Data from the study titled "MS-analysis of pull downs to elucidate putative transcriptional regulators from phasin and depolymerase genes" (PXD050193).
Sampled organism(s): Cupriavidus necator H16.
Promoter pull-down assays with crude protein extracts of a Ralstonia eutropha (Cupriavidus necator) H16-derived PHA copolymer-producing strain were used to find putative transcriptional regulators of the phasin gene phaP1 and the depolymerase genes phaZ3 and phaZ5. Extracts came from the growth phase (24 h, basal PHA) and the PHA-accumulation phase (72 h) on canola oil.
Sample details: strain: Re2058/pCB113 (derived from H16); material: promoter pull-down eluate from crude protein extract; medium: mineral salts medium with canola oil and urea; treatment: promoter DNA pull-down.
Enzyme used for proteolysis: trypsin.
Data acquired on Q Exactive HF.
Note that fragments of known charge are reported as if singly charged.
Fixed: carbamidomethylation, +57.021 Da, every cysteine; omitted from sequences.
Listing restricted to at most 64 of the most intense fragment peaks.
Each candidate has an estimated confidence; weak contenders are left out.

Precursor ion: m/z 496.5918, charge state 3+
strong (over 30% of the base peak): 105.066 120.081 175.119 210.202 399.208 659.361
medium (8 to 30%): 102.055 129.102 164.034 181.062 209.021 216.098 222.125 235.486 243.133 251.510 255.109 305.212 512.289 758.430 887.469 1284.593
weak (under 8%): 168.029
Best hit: SQNGTLEVFISHR 0.99
Modified residues: none | Monoisotopic mass: 1486.7528 Da | Intensity explained: 55% | Protein: Outer membrane protein assembly factor BamC (bamC, Q0KCC5) | Location: 197-209 | Taxon: Cupriavidus necator | Measured neutral mass: 1486.754 Da | Order not shown by the fragments: S1-Q2, N3-L6, S11-H12
Fragment ions: 102.055 (immonium E), 120.081 (immonium F), 175.119 (y1), 216.098 (b2), 243.133 (int(LE)), 399.208 (y3), 512.289 (y4), 659.361 (y5), 758.430 (y6), 887.469 (y7)